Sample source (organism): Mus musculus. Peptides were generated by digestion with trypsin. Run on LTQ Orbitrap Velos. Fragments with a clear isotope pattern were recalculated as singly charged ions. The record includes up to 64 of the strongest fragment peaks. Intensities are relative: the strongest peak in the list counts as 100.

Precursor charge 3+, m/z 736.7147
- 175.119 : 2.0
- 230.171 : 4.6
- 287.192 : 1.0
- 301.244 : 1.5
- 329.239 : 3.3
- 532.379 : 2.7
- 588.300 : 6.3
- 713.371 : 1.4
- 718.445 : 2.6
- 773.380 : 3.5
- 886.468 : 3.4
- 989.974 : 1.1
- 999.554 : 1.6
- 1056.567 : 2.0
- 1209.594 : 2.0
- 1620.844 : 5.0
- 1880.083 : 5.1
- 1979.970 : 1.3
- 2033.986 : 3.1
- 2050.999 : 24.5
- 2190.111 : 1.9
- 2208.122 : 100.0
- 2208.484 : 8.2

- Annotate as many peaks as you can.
  y1 +R = 175.119 | y2 +K[+229.1629] = 532.379 | y4 +GE = 718.445 | y8 = 1209.594 | y12 = 1620.844 | b1 +[+229.1629]-G = 287.192 | b3 +WD = 588.300 | b5 +QG = 773.380 | b6 +L = 886.468 | b7 +L = 999.554 | b8 +G = 1056.567 | whole tag = 230.171

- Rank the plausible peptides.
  {"[+229.1629]-GWDQGLLGMC[+71.0371]EGEK[+229.1629]R": "99%"}

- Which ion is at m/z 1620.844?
  That's y12 at m/z 1620.844, in other words the last 12 residues (QGLLGMCEGEKR), charge 1+.

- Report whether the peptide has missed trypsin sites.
  1, namely after K14.

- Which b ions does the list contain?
  b1, b3, b5, b6, b7 and b8.